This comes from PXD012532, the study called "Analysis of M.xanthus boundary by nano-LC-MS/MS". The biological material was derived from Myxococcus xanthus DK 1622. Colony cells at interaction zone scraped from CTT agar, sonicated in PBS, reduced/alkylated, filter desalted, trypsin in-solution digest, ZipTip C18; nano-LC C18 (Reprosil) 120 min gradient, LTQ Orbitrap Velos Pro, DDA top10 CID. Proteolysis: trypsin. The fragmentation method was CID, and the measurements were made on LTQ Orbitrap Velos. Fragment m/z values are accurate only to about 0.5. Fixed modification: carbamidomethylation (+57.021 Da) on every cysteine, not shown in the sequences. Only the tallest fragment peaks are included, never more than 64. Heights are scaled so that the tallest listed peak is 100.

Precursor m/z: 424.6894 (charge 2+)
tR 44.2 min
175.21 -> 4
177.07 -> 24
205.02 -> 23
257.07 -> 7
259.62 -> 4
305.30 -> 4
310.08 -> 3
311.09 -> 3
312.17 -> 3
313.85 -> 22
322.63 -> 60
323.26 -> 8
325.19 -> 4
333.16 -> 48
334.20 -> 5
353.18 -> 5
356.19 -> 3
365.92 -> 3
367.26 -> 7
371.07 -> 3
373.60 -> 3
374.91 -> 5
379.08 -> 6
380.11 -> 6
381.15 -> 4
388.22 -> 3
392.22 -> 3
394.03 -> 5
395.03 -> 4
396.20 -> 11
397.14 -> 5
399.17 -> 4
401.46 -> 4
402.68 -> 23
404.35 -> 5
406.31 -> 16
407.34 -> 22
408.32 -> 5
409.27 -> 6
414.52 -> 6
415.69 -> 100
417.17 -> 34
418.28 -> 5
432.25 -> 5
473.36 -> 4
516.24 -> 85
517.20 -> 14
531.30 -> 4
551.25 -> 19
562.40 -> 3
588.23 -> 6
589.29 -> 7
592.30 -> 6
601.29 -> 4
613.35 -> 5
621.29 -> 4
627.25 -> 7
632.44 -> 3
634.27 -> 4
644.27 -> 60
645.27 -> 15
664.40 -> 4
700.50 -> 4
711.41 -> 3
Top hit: GFQVCTH (confidence 0.98)
Chemical formula: C36H53N11O11S
Explained intensity: 67%
Protein: Lipoprotein (MXAN_0659, Q1DEJ6)
Position in protein: 393-399
Taxon: Myxococcus xanthus
Neutral mass: 847.364 Da
Residues the ladder does not order: T6-H7
Explained peaks:
175.21 -> 4 "none"
177.07 -> 24 "a2"
205.02 -> 23 "b2"
257.07 -> 7 "y2"
259.62 -> 4 "none"
305.30 -> 4 "none"
310.08 -> 3 "none"
311.09 -> 3 "none"
312.17 -> 3 "none"
313.85 -> 22 "y5-H2O^2+"
322.63 -> 60 "y5^2+"
323.26 -> 8 "none"
325.19 -> 4 "none"
333.16 -> 48 "b3"
334.20 -> 5 "none"
353.18 -> 5 "none"
356.19 -> 3 "none"
365.92 -> 3 "none"
367.26 -> 7 "none"
371.07 -> 3 "none"
373.60 -> 3 "none"
374.91 -> 5 "none"
379.08 -> 6 "none"
380.11 -> 6 "none"
381.15 -> 4 "none"
388.22 -> 3 "none"
392.22 -> 3 "none"
394.03 -> 5 "none"
395.03 -> 4 "none"
396.20 -> 11 "y6^2+"
397.14 -> 5 "none"
399.17 -> 4 "y3-H2O"
401.46 -> 4 "none"
402.68 -> 23 "none"
404.35 -> 5 "none"
406.31 -> 16 "none"
407.34 -> 22 "none"
408.32 -> 5 "none"
409.27 -> 6 "none"
414.52 -> 6 "none"
415.69 -> 100 "prec-H2O^2+"
417.17 -> 34 "y3"
418.28 -> 5 "y3 13C"
432.25 -> 5 "b4"
473.36 -> 4 "none"
516.24 -> 85 "y4"
517.20 -> 14 "y4 13C"
531.30 -> 4 "none"
551.25 -> 19 "none"
562.40 -> 3 "none"
588.23 -> 6 "none"
589.29 -> 7 "none"
592.30 -> 6 "b5"
601.29 -> 4 "none"
613.35 -> 5 "none"
621.29 -> 4 "none"
627.25 -> 7 "y5-NH3"
632.44 -> 3 "none"
634.27 -> 4 "none"
644.27 -> 60 "y5"
645.27 -> 15 "y5 13C"
664.40 -> 4 "none"
700.50 -> 4 "none"
711.41 -> 3 "none"